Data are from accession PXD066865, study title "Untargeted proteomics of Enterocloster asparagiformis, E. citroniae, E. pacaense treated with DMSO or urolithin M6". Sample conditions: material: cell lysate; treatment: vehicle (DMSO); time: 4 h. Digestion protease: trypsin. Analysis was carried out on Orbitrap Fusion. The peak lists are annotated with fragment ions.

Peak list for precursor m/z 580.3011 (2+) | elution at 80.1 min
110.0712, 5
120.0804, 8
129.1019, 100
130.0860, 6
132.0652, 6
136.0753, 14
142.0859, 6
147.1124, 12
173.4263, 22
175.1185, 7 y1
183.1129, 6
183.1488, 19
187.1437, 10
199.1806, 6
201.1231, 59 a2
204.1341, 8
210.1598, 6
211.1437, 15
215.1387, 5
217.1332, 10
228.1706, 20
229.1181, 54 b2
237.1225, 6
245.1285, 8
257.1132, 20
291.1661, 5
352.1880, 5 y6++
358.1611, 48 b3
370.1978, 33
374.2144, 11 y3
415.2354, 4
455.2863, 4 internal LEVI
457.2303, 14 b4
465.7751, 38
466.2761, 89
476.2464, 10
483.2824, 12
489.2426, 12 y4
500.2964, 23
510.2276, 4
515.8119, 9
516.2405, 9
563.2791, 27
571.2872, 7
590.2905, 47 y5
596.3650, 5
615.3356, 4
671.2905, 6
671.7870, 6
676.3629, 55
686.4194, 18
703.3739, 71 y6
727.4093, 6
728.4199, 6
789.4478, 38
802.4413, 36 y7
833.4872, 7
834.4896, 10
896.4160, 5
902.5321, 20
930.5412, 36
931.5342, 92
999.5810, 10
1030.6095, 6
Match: DLEVITDQAR
Match confidence: 0.99
Mods: none
Molecular formula: C48H82N14O19
Matched intensity: 29%
Order not shown by the fragments: D1-L2, Q8-A9